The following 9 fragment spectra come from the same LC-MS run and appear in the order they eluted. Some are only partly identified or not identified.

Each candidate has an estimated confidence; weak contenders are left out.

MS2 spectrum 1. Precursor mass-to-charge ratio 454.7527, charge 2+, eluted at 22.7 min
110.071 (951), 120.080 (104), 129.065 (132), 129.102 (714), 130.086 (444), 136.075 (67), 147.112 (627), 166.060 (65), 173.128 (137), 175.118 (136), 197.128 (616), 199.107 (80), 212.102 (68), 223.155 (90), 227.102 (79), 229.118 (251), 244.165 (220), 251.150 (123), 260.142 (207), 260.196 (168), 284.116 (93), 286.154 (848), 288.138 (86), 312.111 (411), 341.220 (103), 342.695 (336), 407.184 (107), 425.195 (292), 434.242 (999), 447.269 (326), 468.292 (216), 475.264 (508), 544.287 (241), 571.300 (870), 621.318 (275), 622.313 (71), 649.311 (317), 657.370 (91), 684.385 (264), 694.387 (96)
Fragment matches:
m/z 147.112: y1
m/z 260.196: y2
m/z 434.242: y3
m/z 571.300: y4
m/z 286.154: y4 2+
m/z 684.385: y5
m/z 342.695: y5 2+
m/z 475.264: b4
m/z 649.311: b5
m/z 129.102: y1-H2O
m/z 130.086: y1-NH3
m/z 197.128: a2
m/z 447.269: a4
m/z 621.318: a5
m/z 223.155: int LH-CO
m/z 251.150: int LH
m/z 260.142: int C[+71.0371]L-CO
m/z 284.116: int HC[+71.0371]-CO
m/z 288.138: int C[+71.0371]L
m/z 312.111: int HC[+71.0371]
m/z 425.195: int LHC[+71.0371]
m/z 110.071: immonium H
Candidate peptides:
1. [-18.0106]-EILHC[+71.0371]LK [low, 40%]

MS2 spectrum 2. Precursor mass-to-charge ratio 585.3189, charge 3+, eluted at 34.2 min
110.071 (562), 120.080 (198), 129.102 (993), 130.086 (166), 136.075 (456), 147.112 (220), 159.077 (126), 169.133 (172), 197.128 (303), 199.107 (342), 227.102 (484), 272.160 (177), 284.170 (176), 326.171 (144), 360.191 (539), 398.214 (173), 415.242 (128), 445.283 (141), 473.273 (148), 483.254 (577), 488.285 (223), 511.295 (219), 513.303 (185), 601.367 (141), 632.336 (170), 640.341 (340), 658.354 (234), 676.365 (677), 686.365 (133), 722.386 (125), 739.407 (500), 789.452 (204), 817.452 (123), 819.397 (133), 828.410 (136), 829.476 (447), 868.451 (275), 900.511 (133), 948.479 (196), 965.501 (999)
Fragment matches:
m/z 147.112: y1
m/z 284.170: y2
m/z 398.214: y3
m/z 511.295: y4
m/z 640.341: y5
m/z 739.407: y6
m/z 868.451: y7
m/z 965.501: y8
m/z 483.254: y8 2+
m/z 513.303: b5
m/z 676.365: b6
m/z 789.452: b7
m/z 129.102: y1-H2O
m/z 130.086: y1-NH3
m/z 722.386: y6-NH3
m/z 948.479: y8-NH3
m/z 199.107: b4-NH3 2+
m/z 658.354: b6-H2O
m/z 169.133: int PV-CO
m/z 197.128: int PV
m/z 227.102: int PE
m/z 326.171: int PEV
m/z 360.191: int PVY
m/z 473.273: int PVYI
m/z 488.285: int KPVY
m/z 110.071: immonium H
m/z 136.075: immonium Y
Candidate peptides:
1. STKPVYIPEVELNHK [high, 99%]

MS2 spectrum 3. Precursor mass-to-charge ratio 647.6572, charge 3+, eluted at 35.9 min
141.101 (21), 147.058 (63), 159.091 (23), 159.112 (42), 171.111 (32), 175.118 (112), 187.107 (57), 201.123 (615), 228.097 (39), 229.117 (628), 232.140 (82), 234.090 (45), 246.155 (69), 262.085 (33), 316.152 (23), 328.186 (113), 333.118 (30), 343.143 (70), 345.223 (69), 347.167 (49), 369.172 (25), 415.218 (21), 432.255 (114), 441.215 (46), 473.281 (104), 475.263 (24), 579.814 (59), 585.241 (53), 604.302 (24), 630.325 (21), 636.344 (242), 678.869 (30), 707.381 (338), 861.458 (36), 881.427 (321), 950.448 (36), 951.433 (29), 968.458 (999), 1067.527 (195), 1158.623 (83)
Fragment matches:
m/z 175.118: y1
m/z 232.140: y2
m/z 347.167: y3
m/z 475.263: y4
m/z 861.458: y7
m/z 1158.623: y10
m/z 579.814: y10 2+
m/z 678.869: y12 2+
m/z 343.143: b3
m/z 585.241: b6
m/z 147.058: a1
m/z 159.091: immonium W
Candidate peptides:
1. C[+71.0371]PAAGNPTPSISWLKN[+0.9840]GR [fairly high, 90%]

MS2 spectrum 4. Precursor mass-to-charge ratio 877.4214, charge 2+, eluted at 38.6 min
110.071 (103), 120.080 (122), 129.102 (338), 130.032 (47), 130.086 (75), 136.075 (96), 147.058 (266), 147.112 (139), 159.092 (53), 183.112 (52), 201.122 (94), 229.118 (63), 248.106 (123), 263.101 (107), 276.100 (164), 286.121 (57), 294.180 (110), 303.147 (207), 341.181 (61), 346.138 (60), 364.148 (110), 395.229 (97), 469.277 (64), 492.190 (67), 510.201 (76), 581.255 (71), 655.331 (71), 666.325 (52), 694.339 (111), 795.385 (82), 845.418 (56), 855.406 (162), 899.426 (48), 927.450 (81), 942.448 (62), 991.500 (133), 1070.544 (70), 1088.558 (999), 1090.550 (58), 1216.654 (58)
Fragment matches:
m/z 147.112: y1
m/z 294.180: y2
m/z 395.229: y3
m/z 991.500: y8
m/z 1088.558: y9
m/z 1216.654: y10
m/z 263.101: b2
m/z 364.148: b3
m/z 129.102: y1-H2O
m/z 130.086: y1-NH3
m/z 1070.544: y9-H2O
m/z 795.385: y13-NH3 2+
m/z 346.138: b3-H2O
m/z 248.106: int TC[+71.0371]-CO
m/z 276.100: int TC[+71.0371]
m/z 303.147: int C[+71.0371]K
m/z 581.255: int PPEEQ
m/z 694.339: int PPEEQL
m/z 120.080: immonium F
Candidate peptides:
1. FDTC[+71.0371]KPPEEQLTFK [fairly high, 90%]

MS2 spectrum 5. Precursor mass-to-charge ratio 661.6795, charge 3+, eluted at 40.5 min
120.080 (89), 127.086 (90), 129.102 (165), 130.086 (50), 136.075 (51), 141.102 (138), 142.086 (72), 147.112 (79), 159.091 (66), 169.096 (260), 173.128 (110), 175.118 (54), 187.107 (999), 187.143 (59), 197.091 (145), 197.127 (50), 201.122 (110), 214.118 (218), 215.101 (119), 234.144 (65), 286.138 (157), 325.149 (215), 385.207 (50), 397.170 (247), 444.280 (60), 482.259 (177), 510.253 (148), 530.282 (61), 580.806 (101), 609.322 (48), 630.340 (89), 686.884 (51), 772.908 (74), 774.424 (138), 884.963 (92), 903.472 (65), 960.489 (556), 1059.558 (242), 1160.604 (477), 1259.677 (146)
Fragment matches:
m/z 147.112: y1
m/z 234.144: y2
m/z 444.280: y4
m/z 774.424: y6
m/z 903.472: y7
m/z 960.489: y8
m/z 1059.558: y9
m/z 530.282: y9 2+
m/z 1160.604: y10
m/z 580.806: y10 2+
m/z 1259.677: y11
m/z 630.340: y11 2+
m/z 686.884: y12 2+
m/z 772.908: y14 2+
m/z 884.963: y16 2+
m/z 215.101: b2
m/z 129.102: y1-H2O
m/z 130.086: y1-NH3
m/z 197.091: b2-H2O
m/z 187.107: a2
m/z 173.128: int VT-CO
m/z 201.122: int VT
m/z 286.138: int IGD
m/z 385.207: int GDIV
m/z 397.170: int Q[-17.0265]IGD
Candidate peptides:
1. DVQ[-17.0265]IGDIVTVGEC[+71.0371]RPLSK [very low, 35%]

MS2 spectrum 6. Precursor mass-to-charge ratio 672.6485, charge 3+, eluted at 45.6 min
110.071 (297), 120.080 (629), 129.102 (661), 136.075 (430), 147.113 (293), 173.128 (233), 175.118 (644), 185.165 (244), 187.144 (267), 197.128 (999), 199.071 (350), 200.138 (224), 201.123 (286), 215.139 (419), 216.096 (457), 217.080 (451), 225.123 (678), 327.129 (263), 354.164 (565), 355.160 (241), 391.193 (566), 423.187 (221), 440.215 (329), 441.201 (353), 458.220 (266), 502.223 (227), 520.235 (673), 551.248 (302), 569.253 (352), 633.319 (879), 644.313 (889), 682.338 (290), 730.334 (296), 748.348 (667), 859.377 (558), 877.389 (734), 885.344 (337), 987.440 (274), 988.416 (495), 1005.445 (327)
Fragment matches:
m/z 175.118: y1
m/z 391.193: y3
m/z 520.235: y4
m/z 633.319: y5
m/z 748.348: y6
m/z 877.389: y7
m/z 1005.445: y8
m/z 441.201: b4
m/z 569.253: b5
m/z 682.338: b6
m/z 502.223: y4-H2O
m/z 730.334: y6-H2O
m/z 859.377: y7-H2O
m/z 987.440: y8-H2O
m/z 988.416: y8-NH3
m/z 225.123: b2-H2O
m/z 354.164: b3-H2O
m/z 423.187: b4-H2O
m/z 551.248: b5-H2O
m/z 215.139: a2
m/z 173.128: int IS-CO
m/z 199.071: int ES(-h2o)
m/z 201.123: int IS
m/z 217.080: int SE
m/z 327.129: int ES(-h2o)Q
m/z 440.215: int LES(-h2o)Q
m/z 458.220: int QISE
Candidate peptides:
1. ELES(-h2o)QISELQEDLESER [low, 50%]
2. ELE(-h2o)SQISELQEDLESER [very low, 15%]
3. E(-h2o)LESQISELQEDLESER [very low, 15%]

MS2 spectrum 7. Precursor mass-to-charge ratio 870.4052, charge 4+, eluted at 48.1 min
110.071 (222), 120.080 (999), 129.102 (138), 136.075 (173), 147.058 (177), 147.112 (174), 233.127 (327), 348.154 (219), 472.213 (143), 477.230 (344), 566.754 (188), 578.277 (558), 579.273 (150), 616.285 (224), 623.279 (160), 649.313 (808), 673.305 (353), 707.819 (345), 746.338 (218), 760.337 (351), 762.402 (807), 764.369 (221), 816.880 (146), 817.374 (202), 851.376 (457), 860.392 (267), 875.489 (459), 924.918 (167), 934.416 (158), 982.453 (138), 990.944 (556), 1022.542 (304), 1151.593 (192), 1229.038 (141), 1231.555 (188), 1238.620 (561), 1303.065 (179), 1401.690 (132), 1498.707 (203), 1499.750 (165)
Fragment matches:
m/z 147.112: y1
m/z 477.230: y5
m/z 578.277: y6
m/z 649.313: y7
m/z 762.402: y8
m/z 875.489: y9
m/z 1022.542: y10
m/z 1151.593: y11
m/z 1238.620: y12
m/z 1401.690: y13
m/z 623.279: b6
m/z 566.754: b11 2+
m/z 1231.555: b12
m/z 616.285: b12 2+
m/z 673.305: b13 2+
m/z 760.337: b14 2+
m/z 816.880: b15 2+
m/z 860.392: b16 2+
m/z 990.944: b18 2+
m/z 1229.038: b22 2+
m/z 129.102: y1-H2O
m/z 851.376: b16-H2O 2+
m/z 924.918: b17-H2O 2+
m/z 348.154: int PYS
m/z 110.071: immonium H
m/z 120.080: immonium F
m/z 136.075: immonium Y
m/z 817.374: b15 2+ M+1
Candidate peptides:
1. PSHSVDAHTAEVNC[+71.0371]LSFNPYSEFILATGSADK [fairly high, 90%]

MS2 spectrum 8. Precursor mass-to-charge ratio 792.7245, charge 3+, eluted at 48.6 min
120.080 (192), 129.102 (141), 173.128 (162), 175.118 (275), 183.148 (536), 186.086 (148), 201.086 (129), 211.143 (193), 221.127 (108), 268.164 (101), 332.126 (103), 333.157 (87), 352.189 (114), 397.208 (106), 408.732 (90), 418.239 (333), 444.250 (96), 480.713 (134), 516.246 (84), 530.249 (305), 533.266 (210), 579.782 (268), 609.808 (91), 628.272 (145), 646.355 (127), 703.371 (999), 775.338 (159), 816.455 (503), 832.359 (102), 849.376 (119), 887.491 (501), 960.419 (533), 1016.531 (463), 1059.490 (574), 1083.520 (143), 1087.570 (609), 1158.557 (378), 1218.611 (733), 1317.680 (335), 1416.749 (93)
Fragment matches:
m/z 175.118: y1
m/z 418.239: y3
m/z 533.266: y4
m/z 646.355: y5
m/z 703.371: y6
m/z 352.189: y6 2+
m/z 816.455: y7
m/z 408.732: y7 2+
m/z 887.491: y8
m/z 444.250: y8 2+
m/z 1016.531: y9
m/z 1087.570: y10
m/z 1218.611: y11
m/z 609.808: y11 2+
m/z 1317.680: y12
m/z 1416.749: y13
m/z 1083.520: y20 2+
m/z 211.143: b2
m/z 268.164: b3
m/z 397.208: b4
m/z 628.272: b6
m/z 775.338: b7
m/z 832.359: b8
m/z 960.419: b9
m/z 1059.490: b10
m/z 1158.557: b11
m/z 183.148: a2
m/z 186.086: int GQ
m/z 201.086: int AE
m/z 332.126: int MAE
m/z 333.157: int FGQ
m/z 120.080: immonium F
Candidate peptides:
1. PLGEGC[+71.0371]FGQVVMAEAIGIDKDR [fairly high, 90%]

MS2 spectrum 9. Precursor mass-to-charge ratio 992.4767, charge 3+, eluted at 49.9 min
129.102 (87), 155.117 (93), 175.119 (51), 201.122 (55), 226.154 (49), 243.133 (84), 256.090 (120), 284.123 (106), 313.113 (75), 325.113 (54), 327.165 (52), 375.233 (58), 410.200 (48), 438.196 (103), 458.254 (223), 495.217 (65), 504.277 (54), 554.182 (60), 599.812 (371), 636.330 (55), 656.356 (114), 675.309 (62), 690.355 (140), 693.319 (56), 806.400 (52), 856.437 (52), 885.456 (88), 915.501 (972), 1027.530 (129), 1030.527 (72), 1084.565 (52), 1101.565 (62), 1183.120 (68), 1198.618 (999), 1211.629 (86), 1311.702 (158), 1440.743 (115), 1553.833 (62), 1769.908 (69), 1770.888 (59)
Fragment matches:
m/z 175.119: y1
m/z 375.233: y3
m/z 504.277: y4
m/z 690.355: y5
m/z 915.501: y7
m/z 458.254: y7 2+
m/z 1030.527: y8
m/z 1101.565: y9
m/z 1198.618: y10
m/z 599.812: y10 2+
m/z 1311.702: y11
m/z 656.356: y11 2+
m/z 1440.743: y12
m/z 1553.833: y13
m/z 1769.908: y15
m/z 885.456: y15 2+
m/z 1027.530: y18 2+
m/z 1183.120: y21 2+
m/z 1211.629: y22 2+
m/z 201.122: b2
m/z 554.182: b5
m/z 327.165: b4-H3PO4
m/z 226.154: int PK
m/z 243.133: int EL
m/z 284.123: int EGP
Candidate peptides:
1. LSS(ph)GEGPTLANVSELELPADPKWELSR [fairly high, 90%]
2. LS(ph)SGEGPTLANVSELELPADPKWELSR [very low, 10%]

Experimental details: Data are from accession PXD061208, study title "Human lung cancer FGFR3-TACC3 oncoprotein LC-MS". The sample was obtained from Homo sapiens. RIPA lysis, anti-FLAG M2 bead immunoprecipitation, FASP trypsin digestion; nanoLC (C18, 60 min gradient) on Orbitrap Exploris 480 with FAIMS (-40/-60 V), DDA HCD, label-free. Experimental condition: strain: A549; material: cell lysate immunoprecipitate; genotype: FGFR3 overexpression; extract: anti-FLAG immunoprecipitation. The sample was digested using trypsin. How were the spectra acquired? On Orbitrap Exploris 480, using HCD.